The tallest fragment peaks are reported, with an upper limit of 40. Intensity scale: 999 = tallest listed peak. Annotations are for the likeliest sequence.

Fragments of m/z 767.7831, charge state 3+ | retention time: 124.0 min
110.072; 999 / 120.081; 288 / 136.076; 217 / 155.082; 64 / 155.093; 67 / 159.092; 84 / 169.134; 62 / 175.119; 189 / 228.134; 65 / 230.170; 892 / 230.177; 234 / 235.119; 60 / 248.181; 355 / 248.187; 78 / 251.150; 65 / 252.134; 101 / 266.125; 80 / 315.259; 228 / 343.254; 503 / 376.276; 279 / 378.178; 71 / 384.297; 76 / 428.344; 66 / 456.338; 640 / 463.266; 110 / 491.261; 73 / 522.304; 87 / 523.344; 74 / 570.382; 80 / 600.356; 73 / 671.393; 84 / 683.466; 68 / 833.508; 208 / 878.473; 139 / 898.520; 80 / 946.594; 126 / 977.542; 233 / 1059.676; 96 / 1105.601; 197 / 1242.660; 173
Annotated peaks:
110.072  H immonium
136.076  Y immonium
155.082  internal-PG
175.119  y1
228.134  internal-QV
230.170  whole tag
251.150  internal-IH
252.134  internal-PPG
266.125  internal-HQ
315.259  a1
343.254  b1
378.178  internal-PPGS(-h2o)G
428.344  a2
456.338  b2
491.261  internal-PPGS(-h2o)GI
522.304  y4
833.508  b7
878.473  y7
946.594  b8
977.542  y8
1059.676  b9
1105.601  y9
1242.660  y10
Candidate: (tmt)-IIPPGS(-h2o)GIIHQVNLEYLAR (fair)

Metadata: Biological source: Homo sapiens. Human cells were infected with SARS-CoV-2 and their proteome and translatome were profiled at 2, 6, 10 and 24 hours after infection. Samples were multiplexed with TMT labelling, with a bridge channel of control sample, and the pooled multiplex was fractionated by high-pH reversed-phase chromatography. Sample details: run type: fraction series; material: cells; fraction: 8. Digestion was done with trypsin. Run on Q Exactive HF, fragmented with HCD.